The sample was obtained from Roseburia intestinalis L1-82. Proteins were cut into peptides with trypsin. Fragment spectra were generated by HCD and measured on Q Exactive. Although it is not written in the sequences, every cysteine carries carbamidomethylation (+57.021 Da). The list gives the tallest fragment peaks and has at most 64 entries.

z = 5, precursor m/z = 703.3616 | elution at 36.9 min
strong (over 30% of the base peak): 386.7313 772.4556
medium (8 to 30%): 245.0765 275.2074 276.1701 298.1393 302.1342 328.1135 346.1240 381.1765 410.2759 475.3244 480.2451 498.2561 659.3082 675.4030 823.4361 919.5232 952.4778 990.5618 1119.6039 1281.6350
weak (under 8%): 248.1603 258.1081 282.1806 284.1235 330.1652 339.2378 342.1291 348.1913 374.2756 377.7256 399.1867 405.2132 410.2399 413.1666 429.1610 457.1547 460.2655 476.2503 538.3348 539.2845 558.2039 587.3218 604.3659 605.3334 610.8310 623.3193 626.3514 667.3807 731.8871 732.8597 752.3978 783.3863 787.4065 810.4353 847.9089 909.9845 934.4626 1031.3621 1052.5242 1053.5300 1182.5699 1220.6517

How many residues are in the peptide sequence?
31 residues in total.

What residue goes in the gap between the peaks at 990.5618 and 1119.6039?
Here the gap is 129.0421, a match for glutamate (E) with its residue mass of 129.0426.

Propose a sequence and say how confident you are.
SLFKEFAETEVKPLAQETDETEAFPAETVKK - 99%

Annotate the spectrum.
y2 at 275.2074, y3 at 374.2756, y4 at 475.3244, y5 at 604.3659, y6 at 675.4030, y7 at 772.4556, y7²⁺ at 386.7313, y8 at 919.5232, y8²⁺ at 460.2655, y9 at 990.5618, y10 at 1119.6039, y11 at 1220.6517, y11²⁺ at 610.8310, y13²⁺ at 732.8597, y14²⁺ at 783.3863, y15²⁺ at 847.9089, y19²⁺ at 1052.5242, b3 at 348.1913, b5 at 605.3334, b6 at 752.3978, b7 at 823.4361, b8 at 952.4778, b9 at 1053.5300, b10 at 1182.5699, b11 at 1281.6350, b14²⁺ at 810.4353, b16²⁺ at 909.9845, y7-H2O²⁺ at 377.7256, b5-H2O at 587.3218, b8-H2O at 934.4626, internal DE at 245.0765, internal QE at 258.1081, internal FK at 276.1701, internal PLA at 282.1806, internal AET-H2O at 284.1235, internal PAE at 298.1393, internal AET at 302.1342, internal ETD-H2O at 328.1135, internal TEV at 330.1652, internal KPL at 339.2378, internal ETD at 346.1240, internal PAET at 399.1867, internal FKE at 405.2132, internal PLAQ at 410.2399, internal KPLA at 410.2759, internal KEFA at 476.2503, internal PAETV at 498.2561, internal PLAQE at 539.2845, internal PAETVK at 626.3514

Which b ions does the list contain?
b3, b5, b6, b7, b8, b9, b10, b11, b14 and b16.

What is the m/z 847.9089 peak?
The peak at m/z 847.9089 is the ion y15²⁺, which here means the last 15 residues (ETDETEAFPAETVKK), charge 2+.

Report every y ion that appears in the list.
y2, y3, y4, y5, y6, y7, y8, y9, y10, y11, y13, y14, y15 and y19.